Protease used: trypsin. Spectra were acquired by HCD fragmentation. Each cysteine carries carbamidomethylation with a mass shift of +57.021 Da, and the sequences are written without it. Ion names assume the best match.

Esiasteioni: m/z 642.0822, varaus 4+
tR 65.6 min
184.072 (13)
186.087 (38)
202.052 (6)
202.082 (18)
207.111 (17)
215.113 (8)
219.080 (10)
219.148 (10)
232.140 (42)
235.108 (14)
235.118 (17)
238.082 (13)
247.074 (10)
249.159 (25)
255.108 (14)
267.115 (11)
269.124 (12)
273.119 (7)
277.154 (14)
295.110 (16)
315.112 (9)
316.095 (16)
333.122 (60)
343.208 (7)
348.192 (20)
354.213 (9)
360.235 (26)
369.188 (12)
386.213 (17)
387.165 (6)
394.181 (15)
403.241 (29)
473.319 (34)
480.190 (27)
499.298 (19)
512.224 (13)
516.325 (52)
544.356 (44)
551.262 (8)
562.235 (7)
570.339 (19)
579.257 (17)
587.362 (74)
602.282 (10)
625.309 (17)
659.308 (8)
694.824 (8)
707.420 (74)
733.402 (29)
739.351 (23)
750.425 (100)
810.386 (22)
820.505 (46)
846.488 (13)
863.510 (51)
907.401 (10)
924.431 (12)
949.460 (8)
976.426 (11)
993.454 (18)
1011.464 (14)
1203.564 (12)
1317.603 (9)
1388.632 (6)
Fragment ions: no ion series assigned
Proposed peptide: not identified
Neutral mass: 2564.300 Da